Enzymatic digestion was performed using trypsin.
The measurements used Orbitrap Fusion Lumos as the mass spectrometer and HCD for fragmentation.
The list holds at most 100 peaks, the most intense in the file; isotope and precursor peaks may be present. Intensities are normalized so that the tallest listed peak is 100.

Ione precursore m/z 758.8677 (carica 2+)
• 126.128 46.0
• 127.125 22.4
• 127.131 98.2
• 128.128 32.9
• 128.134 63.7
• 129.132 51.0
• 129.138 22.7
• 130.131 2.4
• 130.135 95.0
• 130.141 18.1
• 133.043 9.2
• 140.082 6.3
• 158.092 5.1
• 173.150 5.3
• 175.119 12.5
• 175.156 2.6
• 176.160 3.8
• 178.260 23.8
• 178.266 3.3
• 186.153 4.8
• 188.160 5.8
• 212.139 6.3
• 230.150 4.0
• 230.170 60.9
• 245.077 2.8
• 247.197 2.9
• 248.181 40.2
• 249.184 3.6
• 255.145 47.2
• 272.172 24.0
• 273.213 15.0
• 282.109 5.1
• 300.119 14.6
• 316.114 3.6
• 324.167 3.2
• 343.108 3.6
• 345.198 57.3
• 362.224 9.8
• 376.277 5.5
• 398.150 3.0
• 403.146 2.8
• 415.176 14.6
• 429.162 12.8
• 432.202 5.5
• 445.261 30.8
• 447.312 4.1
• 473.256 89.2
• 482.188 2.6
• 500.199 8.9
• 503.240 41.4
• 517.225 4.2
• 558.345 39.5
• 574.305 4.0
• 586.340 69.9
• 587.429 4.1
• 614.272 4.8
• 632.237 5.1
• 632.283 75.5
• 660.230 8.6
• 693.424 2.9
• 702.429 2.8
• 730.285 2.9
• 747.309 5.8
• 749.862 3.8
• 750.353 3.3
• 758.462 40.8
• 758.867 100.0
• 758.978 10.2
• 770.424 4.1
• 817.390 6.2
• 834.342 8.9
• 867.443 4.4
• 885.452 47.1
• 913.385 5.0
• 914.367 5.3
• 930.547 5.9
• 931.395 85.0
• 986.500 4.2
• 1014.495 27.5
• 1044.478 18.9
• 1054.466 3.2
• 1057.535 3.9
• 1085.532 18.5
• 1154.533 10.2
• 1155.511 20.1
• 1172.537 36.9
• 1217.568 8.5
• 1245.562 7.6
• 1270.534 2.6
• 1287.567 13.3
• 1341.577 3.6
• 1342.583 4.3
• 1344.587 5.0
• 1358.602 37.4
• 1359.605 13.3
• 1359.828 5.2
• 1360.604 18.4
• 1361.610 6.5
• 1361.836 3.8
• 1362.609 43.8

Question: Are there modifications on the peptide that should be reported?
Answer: Reportable modification: yes; a TMT 6/10/11-plex tag on the N-terminus and carbamidomethylation on C9.

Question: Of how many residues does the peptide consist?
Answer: 11 residues.

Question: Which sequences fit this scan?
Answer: (tmt)-DQLPSDEAC(cam)PR [99%]

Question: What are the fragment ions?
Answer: 175.119 is y1, 272.172 is y2, 432.202 is y3, 503.240 is y4, 632.283 is y5, 747.309 is y6, 834.342 is y7, 931.395 is y8, 1044.478 is y9, 1172.537 is y10, 345.198 is b1, 473.256 is b2, 586.340 is b3, 770.424 is b5, 885.452 is b6, 1014.495 is b7, 1085.532 is b8, 1245.562 is b9, 158.092 is y1-NH3, 255.145 is y2-NH3, 415.176 is y3-NH3, 614.272 is y5-H2O, 730.285 is y6-NH3, 913.385 is y8-H2O, 914.367 is y8-NH3, 1154.533 is y10-H2O, 1155.511 is y10-NH3, 867.443 is b6-H2O, 445.261 is a2, 558.345 is a3, 986.500 is a7, 1057.535 is a8, 1217.568 is a9, 749.862 is precursor-H2O(2+), 750.353 is precursor-NH3(2+), 758.867 is precursor(2+), 245.077 is DE internal, 282.109 is PSD-H2O internal, 300.119 is PSD internal, 316.114 is DEA internal, 403.146 is SDEA internal, 429.162 is PSDE internal, 500.199 is PSDEA internal, 660.230 is PSDEAC(cam) internal, 133.043 is immonium C(cam), 230.170 is cleaved tag, 126.128 is reporter, 127.125 is reporter, 127.131 is reporter, 128.128 is reporter, 128.134 is reporter, 129.132 is reporter, 129.138 is reporter, 130.131 is reporter, 130.135 is reporter, 130.141 is reporter

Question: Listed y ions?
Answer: y1, y2, y3, y4, y5, y6, y7, y8, y9 and y10.